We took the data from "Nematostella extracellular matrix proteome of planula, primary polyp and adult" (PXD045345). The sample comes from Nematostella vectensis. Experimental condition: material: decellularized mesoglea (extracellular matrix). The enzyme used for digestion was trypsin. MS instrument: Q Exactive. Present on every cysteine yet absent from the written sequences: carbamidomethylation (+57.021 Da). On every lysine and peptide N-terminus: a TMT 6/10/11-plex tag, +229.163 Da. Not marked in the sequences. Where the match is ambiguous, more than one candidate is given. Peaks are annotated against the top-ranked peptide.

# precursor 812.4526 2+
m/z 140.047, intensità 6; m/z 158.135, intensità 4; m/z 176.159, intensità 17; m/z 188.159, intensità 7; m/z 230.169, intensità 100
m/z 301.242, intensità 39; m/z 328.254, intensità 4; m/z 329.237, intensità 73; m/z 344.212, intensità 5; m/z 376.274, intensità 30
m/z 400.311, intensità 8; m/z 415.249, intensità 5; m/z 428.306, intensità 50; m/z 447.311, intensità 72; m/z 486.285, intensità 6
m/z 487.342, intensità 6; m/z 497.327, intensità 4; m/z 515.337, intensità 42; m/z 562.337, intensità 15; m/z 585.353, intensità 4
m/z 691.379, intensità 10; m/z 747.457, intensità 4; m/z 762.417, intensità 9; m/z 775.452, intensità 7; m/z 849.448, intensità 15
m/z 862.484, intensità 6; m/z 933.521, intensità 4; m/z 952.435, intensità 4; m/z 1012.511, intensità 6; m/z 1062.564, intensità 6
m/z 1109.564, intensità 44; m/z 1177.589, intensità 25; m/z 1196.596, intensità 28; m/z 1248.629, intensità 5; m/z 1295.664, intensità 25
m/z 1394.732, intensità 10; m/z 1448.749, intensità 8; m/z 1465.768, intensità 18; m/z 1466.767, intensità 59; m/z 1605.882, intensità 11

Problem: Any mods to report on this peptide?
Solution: No, none.

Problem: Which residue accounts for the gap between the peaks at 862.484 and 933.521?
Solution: Peak-to-peak difference 71.037; matches alanine (A), residue mass 71.037.

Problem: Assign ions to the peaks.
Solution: 230.169 = tag ion, 329.237 = b1+, 447.311 = y2+, 428.306 = b2+, 1109.564 = y8+, 515.337 = b3+, 301.242 = a1+, 376.274 = y1+, 1196.596 = y9+, 1177.589 = b9+, 1295.664 = y10+, 849.448 = y6+, 562.337 = y3+, 691.379 = y4+, 762.417 = y5+, 400.311 = a2+, 775.452 = b5+, 487.342 = a3+, 862.484 = b6+, 1012.511 = y7+, 1062.564 = b8+, 1248.629 = b10+, 497.327 = b3-H2O+, 747.457 = a5+, 933.521 = b7+

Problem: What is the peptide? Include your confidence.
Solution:
1. VVSPYSAEDAK (0.99)

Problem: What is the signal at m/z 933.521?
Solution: The annotation at m/z 933.521 is b7+, which stands for the first 7 residues (VVSPYSA), charge 1+.

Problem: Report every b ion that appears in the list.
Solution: b1, b2, b3, b5, b6, b7, b8, b9 and b10.